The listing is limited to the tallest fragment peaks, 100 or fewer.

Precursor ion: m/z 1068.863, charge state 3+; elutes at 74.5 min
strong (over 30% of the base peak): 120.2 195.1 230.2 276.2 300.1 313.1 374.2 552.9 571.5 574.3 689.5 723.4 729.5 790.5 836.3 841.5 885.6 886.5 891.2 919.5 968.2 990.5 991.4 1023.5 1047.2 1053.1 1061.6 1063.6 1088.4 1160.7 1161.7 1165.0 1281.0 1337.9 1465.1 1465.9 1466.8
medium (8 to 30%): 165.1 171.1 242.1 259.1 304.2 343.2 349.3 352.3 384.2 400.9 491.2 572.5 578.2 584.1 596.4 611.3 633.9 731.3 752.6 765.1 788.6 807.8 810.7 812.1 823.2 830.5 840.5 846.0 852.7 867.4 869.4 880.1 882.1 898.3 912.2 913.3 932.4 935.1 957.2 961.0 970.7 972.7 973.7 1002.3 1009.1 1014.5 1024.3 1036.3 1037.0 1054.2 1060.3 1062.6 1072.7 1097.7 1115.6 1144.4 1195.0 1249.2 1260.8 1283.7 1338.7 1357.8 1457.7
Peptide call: FQPSEQLQRPYAMVGVNVVAAETDAEAQR
Probability correct: 99%
Not ruled out: nothing close
Explained intensity: 26%
Organism: Methylorubrum extorquens
Precursor neutral mass: 3203.567 Da
Order not shown by the fragments: F1-Q2, P3-L7, Q8-A12, M13-V18, A25-E26, A27-R29
Peak annotations: [(919.5, "y8"), (120.2, "immonium F"), (1160.7, "y11"), (1061.6, "y10"), (990.5, "y9"), (790.5, "y7"), (574.3, "y5"), (374.2, "y3"), (276.2, "b2"), (1465.1, "y27 2+"), (689.5, "y6"), (991.4, "y9 isotope"), (723.4, "b12 2+"), (1161.7, "y11 isotope"), (1062.6, "y10 isotope"), (830.5, "b7"), (1072.7, "b19 2+")]

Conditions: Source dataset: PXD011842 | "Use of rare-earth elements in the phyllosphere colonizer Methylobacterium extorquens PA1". Organism(s): Methylorubrum extorquens PA1. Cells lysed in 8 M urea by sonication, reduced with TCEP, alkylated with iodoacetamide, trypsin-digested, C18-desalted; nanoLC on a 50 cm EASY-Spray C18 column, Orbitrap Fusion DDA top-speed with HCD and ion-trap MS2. Proteolytic enzyme: trypsin. Instrument and fragmentation method: Orbitrap Fusion, HCD. MS2 resolution: low (0.5 m/z tolerance).